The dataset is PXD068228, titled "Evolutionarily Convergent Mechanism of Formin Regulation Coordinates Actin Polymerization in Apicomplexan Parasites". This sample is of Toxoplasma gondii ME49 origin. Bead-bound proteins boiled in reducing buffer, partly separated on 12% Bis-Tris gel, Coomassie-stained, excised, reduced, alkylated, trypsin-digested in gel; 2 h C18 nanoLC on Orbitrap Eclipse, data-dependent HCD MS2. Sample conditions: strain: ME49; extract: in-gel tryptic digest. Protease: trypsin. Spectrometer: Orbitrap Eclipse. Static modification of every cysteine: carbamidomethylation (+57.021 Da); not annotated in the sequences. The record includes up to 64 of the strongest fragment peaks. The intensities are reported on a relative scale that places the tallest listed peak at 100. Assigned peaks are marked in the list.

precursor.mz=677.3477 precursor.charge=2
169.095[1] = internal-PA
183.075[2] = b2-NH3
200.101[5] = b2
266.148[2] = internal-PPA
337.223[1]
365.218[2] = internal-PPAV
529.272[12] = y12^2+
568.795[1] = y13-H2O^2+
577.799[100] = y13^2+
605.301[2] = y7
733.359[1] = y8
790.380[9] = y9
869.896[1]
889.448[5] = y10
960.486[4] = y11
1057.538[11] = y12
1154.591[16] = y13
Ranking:
  AQPPAVGQSSAAGGR	very high
Elemental formula: C55H92N20O20; Theoretical neutral mass: 1352.6797 Da; Share of listed intensity explained: 99%; Backbone bonds with an ion: 7 of 14; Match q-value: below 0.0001; From protein: non-specific serine/threonine protein kinase (TGME49_253440, S8FAN7); Location: 1246-1260; Organism: Toxoplasma gondii; Precursor neutral mass: 1352.681 Da; Order not fixed by the main ion series: A1-Q2, S9-R15